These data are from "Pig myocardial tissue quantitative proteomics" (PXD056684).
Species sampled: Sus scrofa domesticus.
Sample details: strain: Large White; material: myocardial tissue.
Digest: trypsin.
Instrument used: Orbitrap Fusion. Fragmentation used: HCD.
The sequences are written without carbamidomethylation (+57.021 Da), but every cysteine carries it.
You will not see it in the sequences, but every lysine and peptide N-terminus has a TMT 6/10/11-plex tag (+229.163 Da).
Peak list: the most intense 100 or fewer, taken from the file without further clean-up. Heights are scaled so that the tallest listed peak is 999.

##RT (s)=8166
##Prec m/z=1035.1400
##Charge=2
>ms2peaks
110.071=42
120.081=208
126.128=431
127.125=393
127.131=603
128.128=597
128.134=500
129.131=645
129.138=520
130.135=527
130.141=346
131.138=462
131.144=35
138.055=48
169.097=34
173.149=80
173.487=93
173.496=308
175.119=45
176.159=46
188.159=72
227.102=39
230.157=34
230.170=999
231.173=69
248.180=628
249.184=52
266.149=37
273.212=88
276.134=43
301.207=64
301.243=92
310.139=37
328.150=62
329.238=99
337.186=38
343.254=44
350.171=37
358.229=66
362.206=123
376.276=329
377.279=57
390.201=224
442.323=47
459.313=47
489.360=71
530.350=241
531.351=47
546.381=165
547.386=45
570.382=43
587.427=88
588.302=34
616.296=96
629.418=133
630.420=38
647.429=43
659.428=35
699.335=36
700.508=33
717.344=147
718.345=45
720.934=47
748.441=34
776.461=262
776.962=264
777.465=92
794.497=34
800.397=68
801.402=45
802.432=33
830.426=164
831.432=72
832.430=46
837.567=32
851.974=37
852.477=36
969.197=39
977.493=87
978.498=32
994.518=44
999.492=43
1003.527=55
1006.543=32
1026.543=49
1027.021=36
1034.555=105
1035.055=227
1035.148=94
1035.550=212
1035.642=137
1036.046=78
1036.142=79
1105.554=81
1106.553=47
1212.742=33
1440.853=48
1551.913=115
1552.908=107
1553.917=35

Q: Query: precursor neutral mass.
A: Computed: 2068.265 Da. Method: (m/z − 1.00728) × 2.

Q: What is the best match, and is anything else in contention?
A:
#1 KLHLFDIDVPGK 0.99

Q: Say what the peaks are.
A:
110.071,immonium H
120.081,immonium F
126.128,reporter ion
127.125,reporter ion
127.131,reporter ion
128.128,reporter ion
128.134,reporter ion
129.131,reporter ion
129.138,reporter ion
130.135,reporter ion
130.141,reporter ion
131.138,reporter ion
131.144,reporter ion
230.170,cleaved tag
231.173,cleaved tag 13C
376.276,y1
377.279,y1 13C
530.350,y3
531.351,y3 13C
587.427,b1
629.418,y4
630.420,y4 13C
700.508,b2
720.934,b8^2
837.567,b3
1212.742,b6
1440.853,b8
Probably co-isolated: AGPETDAQFQFTGIK, 2+, precursor 1034.56. Ions: b2 358.229, y2 489.360, y3 546.381, y4 647.429, y5 794.497, b6 800.397, b8 999.492